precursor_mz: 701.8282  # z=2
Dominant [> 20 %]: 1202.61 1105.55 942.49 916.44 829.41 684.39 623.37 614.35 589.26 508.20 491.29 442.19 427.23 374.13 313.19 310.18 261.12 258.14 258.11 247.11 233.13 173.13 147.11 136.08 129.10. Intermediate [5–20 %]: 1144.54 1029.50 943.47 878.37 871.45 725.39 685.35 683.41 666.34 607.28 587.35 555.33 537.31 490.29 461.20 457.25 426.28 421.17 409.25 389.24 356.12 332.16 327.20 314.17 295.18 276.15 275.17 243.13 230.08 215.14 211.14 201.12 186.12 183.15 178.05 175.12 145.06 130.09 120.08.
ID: SGNDISYEQVYK
Conf.: firm, 99%
Modified residues: none
Formula: C61H91N15O23
Precursor mass error: +0.4 ppm
Intensity explained: 30%
Cleavages seen: 10 of 11
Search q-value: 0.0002
Protein: TEP1-F (LOC726883, A0A7M7L3Z3)
Order taken from the database: S1-G2
Fragment assignments: 129.10 y1-H2O, 130.09 y1-NH3, 136.08 imm. Y, 145.06 b2, 147.11 y1, 310.18 y2, 356.12 b4-H2O, 374.13 b4, 409.25 y3, 421.17 YEQ internal, 508.20 SYEQ internal, 537.31 y4, 666.34 y5, 829.41 y6, 916.44 y7, 1144.54 y9

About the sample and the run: The biological source of the sample is Apis mellifera. The protease here was trypsin. Acquired on Q Exactive.